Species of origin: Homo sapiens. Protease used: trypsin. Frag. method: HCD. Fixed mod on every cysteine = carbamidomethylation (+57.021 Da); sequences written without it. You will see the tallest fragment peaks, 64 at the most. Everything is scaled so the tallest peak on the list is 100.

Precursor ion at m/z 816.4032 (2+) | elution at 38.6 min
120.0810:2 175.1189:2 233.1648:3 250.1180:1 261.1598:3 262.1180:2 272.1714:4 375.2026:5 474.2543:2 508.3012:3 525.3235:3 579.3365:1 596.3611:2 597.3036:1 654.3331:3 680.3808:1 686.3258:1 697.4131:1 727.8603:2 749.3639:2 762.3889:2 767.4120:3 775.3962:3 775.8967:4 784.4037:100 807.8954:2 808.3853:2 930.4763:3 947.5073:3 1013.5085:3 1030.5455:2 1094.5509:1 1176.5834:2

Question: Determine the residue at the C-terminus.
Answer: R = arginine.

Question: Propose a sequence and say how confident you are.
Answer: {"LFNYM[+15.9949]YSTAPRPR": 0.99}

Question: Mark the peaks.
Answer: 120.0810 (immonium F); 175.1189 (y1); 233.1648 (a2); 261.1598 (b2); 272.1714 (y2); 375.2026 (b3); 474.2543 (y8 2+); 508.3012 (y4-NH3); 525.3235 (y4); 579.3365 (y5-NH3); 596.3611 (y5); 680.3808 (y6-NH3); 686.3258 (y11 2+); 697.4131 (y6); 767.4120 (y7-NH3); 784.4037 (p-CH4SO 2+); 807.8954 (p-NH3 2+); 930.4763 (y8-NH3); 947.5073 (y8); 1030.5455 (y9-CH4SO); 1094.5509 (y9)

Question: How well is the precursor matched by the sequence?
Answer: From the calculated m/z, 816.4036, an error of -0.5 ppm follows.

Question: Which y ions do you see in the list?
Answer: y1, y2, y4, y5, y6, y8, y9 and y11.

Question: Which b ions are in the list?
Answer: b2 and b3.

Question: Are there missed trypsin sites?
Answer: Zero.